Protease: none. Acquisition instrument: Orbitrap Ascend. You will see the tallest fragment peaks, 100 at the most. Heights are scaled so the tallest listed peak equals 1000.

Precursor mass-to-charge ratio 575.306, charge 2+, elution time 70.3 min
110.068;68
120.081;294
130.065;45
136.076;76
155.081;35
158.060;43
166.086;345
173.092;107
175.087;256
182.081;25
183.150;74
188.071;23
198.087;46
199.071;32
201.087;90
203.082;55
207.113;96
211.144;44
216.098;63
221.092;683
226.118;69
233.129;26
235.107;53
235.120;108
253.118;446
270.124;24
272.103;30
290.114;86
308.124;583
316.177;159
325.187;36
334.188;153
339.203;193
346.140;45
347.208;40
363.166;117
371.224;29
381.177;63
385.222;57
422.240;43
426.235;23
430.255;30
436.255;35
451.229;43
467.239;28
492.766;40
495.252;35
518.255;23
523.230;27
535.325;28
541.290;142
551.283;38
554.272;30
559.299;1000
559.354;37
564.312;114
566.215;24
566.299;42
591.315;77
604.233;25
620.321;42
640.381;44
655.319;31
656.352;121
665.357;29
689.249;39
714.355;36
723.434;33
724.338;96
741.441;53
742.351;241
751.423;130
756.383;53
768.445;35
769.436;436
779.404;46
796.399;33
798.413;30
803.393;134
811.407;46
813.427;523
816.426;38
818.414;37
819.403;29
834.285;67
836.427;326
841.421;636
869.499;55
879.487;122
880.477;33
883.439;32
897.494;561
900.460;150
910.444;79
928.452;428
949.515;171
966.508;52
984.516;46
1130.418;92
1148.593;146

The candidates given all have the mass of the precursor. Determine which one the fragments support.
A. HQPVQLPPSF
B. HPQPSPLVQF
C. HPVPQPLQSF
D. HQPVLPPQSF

C

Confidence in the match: 99%
Labelled peaks:
- y1, 166.086
- y2, 253.118
- y3, 381.177
- y5, 591.315
- y7, 816.426
- b2, 235.120
- b3, 334.188
- b5, 559.299
- b6, 656.352
- b7, 769.436
- b7²⁺, 385.222
- b8, 897.494
- b9²⁺, 492.766
- y2-H2O, 235.107
- y3-H2O, 363.166
- y7-H2O, 798.413
- b3-H2O, 316.177
- b5-H2O, 541.290
- b7-H2O, 751.423
- b8-H2O, 879.487
- b9-H2O, 966.508
- a7, 741.441
- a8, 869.499
- parent-H2O²⁺, 566.299
- int(VPQ), 325.187
- int(QPL), 339.203
- int(PVPQ), 422.240
- int(PLQS), 426.235
- int(PQPL), 436.255
- int(PQPLQ), 564.312
- imm F, 120.081
Likely also present: KFAPPVQESF (2+, m/z 575.30): b3 347.208, b6 640.381, b7 768.445, y7 803.393, b9 984.516